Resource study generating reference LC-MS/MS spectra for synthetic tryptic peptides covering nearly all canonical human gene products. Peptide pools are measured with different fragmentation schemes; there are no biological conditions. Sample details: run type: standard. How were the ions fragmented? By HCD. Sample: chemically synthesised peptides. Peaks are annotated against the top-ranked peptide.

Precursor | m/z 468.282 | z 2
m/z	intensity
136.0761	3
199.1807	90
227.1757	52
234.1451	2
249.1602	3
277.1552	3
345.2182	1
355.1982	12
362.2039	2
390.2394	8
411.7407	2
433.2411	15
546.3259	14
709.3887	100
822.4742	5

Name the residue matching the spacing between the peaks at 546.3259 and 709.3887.
The gap comes to 163.0628. The residue that fits is tyrosine (Y), residue mass 163.0633.

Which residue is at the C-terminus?
K, that is, lysine.

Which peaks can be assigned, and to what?
y2 +SK 234.1451, y3 +Q 362.2039, y4 +A 433.2411, y5 +I 546.3259, y6 +Y 709.3887, y6 2+ 355.1982, y7 +I 822.4742, y7 2+ 411.7407, b2 +LI 227.1757, b3 +Y 390.2394, a2 199.1807, IY-CO internal 249.1602, IY internal 277.1552, imm. Y 136.0761

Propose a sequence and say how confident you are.
  LIYIAQSK (confidence 99%)

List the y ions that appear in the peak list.
y2, y3, y4, y5, y6 and y7.

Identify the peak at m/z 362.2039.
The ion at m/z 362.2039 is y3, corresponding to the last 3 residues (QSK), charge 1+.

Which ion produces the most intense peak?
For m/z 709.3887, the assignment is y6: the last 6 residues (YIAQSK), charge 1+.

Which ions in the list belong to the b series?
b2 and b3.